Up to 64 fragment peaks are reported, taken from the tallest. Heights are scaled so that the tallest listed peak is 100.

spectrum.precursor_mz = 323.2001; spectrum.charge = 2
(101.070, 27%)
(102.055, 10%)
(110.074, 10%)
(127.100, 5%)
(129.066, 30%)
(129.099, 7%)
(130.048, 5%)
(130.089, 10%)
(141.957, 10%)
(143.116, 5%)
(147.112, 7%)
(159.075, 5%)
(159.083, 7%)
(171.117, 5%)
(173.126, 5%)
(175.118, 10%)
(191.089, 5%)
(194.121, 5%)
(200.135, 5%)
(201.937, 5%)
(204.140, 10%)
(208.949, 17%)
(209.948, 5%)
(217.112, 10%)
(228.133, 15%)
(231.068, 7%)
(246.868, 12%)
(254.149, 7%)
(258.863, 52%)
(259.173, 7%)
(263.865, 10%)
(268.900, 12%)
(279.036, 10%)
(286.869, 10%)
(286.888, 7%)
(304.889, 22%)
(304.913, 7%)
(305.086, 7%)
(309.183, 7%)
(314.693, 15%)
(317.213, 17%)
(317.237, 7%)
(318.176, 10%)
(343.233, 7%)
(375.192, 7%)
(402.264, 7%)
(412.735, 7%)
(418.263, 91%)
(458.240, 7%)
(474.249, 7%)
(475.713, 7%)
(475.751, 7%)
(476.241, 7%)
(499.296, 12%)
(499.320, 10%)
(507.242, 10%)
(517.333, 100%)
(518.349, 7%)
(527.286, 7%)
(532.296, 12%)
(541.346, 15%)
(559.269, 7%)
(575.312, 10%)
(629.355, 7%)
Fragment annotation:
147.11	y1
317.21	y3
418.26	y4
517.33	y5
259.17	y5++
129.07	b2
228.13	b3
499.30	b6
130.09	y1-NH3
499.32	y5-H2O
101.07	a2
ID: GAVTAVK
Confidence: 70%
Other contenders: something else 30%

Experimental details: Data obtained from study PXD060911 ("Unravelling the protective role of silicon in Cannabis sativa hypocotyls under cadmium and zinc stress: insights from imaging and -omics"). The material is from Cannabis sativa. The study asks how cadmium and zinc stress affect bast fibre formation in young hemp hypocotyls, and whether silicon protects against them. Plants were grown as control, silicon alone, cadmium, cadmium plus silicon, zinc, and zinc plus silicon, with 4 biological replicates each. Hypocotyl cell wall proteins were extracted in fractions and analysed by proteomics alongside microscopy. Sample details: material: hypocotyl; treatment: cadmium + silicon. Enzyme: trypsin. Fragmentation was carried out by CID, with TripleTOF 6600 as the instrument.